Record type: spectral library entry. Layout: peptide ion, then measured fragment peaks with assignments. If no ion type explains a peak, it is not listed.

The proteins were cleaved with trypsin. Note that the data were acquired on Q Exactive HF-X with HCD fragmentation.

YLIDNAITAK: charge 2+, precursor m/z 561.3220
129.10[165] [y1-H2O] 130.09[98] [y1-NH3] 136.08[1000] [imm. Y] 147.11[210] [y1] 201.13[770] [y2-NH3]
218.15[77] [y2] 249.16[948] [a2] 277.16[333] [b2] 319.20[223] [y3] 432.29[67] [y4]
617.37[120] [y6] 732.40[338] [y7] 845.48[628] [y8] 958.57[83] [y9]
Certainty: high, 99%

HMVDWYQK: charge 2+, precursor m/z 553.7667
101.07[163] [imm. Q] 110.07[1000] [imm. H] 129.10[490] [y1-H2O] 130.09[285] [y1-NH3] 136.08[537] [imm. Y]
147.11[479] [y1] 159.09[110] [imm. W] 241.12[135] [a2] 257.16[253] [y2-H2O] 258.15[203] [y2-NH3]
269.11[484] [b2] 275.18[137] [y2] 368.18[85] [b3] 401.19[69] [int(VDW)] 438.24[144] [y3]
483.21[188] [b4] 544.76[43] [parent-H2O(2+)] 545.25[81] [parent-NH3(2+)] 607.30[51] [y4-NH3] 624.32[146] [y4]
641.30[97] [a5] 669.29[257] [b5] 739.35[47] [y5] 804.37[42] [a6] 820.40[51] [y6-H2O]
832.35[198] [b6] 960.41[75] [b7] 969.46[248] [y7]
Certainty: high, 99%

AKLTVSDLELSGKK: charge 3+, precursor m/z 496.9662
102.06[114] [imm. E] 129.10[1000] [y1-H2O] 130.09[174] [y1-NH3] 147.11[308] [y1] 183.12[74] [b2-NH3]
200.14[170] [b2] 322.20[76] [y6-H2O(2+)] 419.27[258] [y4] 532.35[281] [y5] 588.83[84] [y11(2+)]
645.38[98] [y12(2+)] 661.40[178] [y6] 715.41[208] [b7] 774.48[67] [y7] 889.51[69] [y8]
976.54[177] [y9] 1075.60[70] [y10]
Certainty: fairly high, 95%